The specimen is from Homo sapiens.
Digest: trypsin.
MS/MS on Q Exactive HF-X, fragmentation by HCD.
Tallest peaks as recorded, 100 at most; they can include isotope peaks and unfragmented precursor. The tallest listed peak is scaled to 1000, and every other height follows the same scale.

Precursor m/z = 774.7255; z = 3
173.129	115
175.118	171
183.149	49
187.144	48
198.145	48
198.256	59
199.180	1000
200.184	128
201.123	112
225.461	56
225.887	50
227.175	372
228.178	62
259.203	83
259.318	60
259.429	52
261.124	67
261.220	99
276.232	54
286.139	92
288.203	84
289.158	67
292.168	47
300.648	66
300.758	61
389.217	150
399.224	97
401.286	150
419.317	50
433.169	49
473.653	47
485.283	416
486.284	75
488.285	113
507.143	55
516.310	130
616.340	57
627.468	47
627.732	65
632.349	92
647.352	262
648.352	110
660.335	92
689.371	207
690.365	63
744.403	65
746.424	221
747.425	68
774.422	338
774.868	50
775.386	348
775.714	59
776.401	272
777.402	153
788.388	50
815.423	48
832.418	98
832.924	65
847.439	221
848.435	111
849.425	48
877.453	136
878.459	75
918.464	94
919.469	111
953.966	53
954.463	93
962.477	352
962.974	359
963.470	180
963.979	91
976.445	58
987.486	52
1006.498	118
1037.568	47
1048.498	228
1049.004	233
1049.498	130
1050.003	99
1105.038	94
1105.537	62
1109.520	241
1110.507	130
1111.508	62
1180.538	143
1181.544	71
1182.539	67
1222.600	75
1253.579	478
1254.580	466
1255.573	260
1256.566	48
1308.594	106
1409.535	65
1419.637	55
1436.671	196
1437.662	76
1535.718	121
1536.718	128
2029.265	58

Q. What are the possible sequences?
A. IIGDPYKVQQACEMVMDILR - 99%

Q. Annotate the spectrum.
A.
ion	m/z
y1	175.12
a2	199.18
a2 M+1	200.18
b2	227.18
b2 M+1	228.18
internal-PY	261.12
internal-IGD	286.14
y2	288.20
internal-PYK	389.22
b4	399.22
y3	401.29
internal-GDPY	433.17
internal-PYKV	488.29
y4	516.31
internal-PYKVQ	616.34
y5	647.35
y5 M+1	648.35
internal-PYKVQQ	744.40
y6	746.42
y6 M+1	747.43
y14++	832.42
y14++ M+1	832.92
y7	877.45
y7 M+1	878.46
y16-NH3++	953.97
y16-NH3++ M+1	954.46
y16++	962.48
y16++ M+1	962.97
y16++ M+2	963.47
y16++ M+3	963.98
y8	1006.50
y18++	1048.50
y18++ M+1	1049.00
y18++ M+2	1049.50
y18++ M+3	1050.00
y19++	1105.04
y19++ M+1	1105.54
y9	1109.52
y10	1180.54
y10 M+1	1181.54
y10 M+2	1182.54
y11	1308.59
y12-NH3	1419.64
y12	1436.67
y12 M+1	1437.66
y13	1535.72
y13 M+1	1536.72